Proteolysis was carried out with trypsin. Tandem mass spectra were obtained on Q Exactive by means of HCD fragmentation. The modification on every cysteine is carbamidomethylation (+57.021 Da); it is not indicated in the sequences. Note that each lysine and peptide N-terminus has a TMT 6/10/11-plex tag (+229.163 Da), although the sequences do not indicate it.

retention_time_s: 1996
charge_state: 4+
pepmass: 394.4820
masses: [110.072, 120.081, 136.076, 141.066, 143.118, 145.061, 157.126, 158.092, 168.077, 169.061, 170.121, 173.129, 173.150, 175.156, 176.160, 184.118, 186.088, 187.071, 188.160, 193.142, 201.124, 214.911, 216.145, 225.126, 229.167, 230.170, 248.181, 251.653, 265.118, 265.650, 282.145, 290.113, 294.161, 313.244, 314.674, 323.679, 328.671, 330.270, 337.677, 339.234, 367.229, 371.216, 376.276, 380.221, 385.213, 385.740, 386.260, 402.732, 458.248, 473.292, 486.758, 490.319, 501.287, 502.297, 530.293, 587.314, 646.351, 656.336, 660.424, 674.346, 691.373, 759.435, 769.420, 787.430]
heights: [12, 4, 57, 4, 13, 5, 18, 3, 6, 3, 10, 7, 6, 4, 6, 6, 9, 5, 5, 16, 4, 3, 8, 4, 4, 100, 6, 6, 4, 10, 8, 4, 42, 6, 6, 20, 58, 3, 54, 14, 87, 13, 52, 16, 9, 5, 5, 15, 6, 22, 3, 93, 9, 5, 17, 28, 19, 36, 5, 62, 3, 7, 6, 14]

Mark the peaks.
110.072 is imm. H; 136.076 is imm. Y; 145.061 is internal GS; 158.092 is internal QG-CO; 173.129 is internal SL-CO; 184.118 is b1++; 186.088 is internal QG; 201.124 is internal SL; 230.170 is intact tag; 265.650 is b2++; 294.161 is b3++; 328.671 is b4-H2O++; 337.677 is b4++; 339.234 is a1+; 367.229 is b1+; 376.276 is y1+; 385.213 is b5-H2O++; 458.248 is b6++; 473.292 is y2-NH3+; 486.758 is b7++; 490.319 is y2+; 502.297 is a2+; 530.293 is b2+; 587.314 is b3+; 646.351 is a4+; 656.336 is b4-H2O+; 660.424 is y4+; 674.346 is b4+; 759.435 is a5+; 769.420 is b5-H2O+; 787.430 is b5+

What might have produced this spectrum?
HYGSLQGLNK
ID confidence: 99%
Lower-ranked matches: nothing close

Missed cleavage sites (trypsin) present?
Count: 0.

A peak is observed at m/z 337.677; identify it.
Assignment for m/z 337.677: b4++, i.e. the first 4 residues (HYGS), charge 2+.

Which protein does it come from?
Phosphoglycerate mutase (PF3D7_1120100, Q8IIG6), residues 91 to 100.

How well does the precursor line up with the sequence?
We calculate m/z 394.4818, so the error is +0.4 ppm.